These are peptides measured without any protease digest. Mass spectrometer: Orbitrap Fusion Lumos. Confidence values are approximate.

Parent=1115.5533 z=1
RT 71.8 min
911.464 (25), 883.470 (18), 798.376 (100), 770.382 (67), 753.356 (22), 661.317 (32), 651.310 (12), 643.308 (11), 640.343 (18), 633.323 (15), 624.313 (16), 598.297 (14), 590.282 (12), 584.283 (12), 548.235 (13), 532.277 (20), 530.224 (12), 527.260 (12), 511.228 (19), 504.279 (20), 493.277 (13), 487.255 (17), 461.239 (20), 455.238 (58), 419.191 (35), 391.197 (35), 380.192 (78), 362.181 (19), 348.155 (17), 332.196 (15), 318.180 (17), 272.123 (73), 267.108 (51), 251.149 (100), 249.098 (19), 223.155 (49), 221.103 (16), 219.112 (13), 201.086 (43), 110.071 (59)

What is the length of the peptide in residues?
It contains 9 residues.

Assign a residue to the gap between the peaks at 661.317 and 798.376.
Difference 137.059, in line with histidine (H) (residue mass 137.059).

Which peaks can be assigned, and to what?
318.180 is y2 +LW, 455.238 is y3 +H, 584.283 is y4 +E, 201.086 is b2 +AE, 272.123 is b3 +A, 419.191 is b4 +F, 532.277 is b5 +L, 661.317 is b6 +E, 798.376 is b7 +H, 911.464 is b8 +L, 643.308 is b6-H2O, 391.197 is a4, 504.279 is a5, 633.323 is a6, 770.382 is a7, 883.470 is a8, 332.196 is internal AFL, 348.155 is internal EAF, 362.181 is internal LEH-H2O, 380.192 is internal LEH, 461.239 is internal EAFL, 493.277 is internal LEHL, 527.260 is internal FLEH, 110.071 is H immonium

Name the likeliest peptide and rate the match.
AEAFLEHLW 0.99

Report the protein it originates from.
Putative RRN3-like protein RRN3P1 (RRN3P1, Q2M238), residues 4 to 12 (other genes whose proteins hold it: 1).

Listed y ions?
y2, y3 and y4.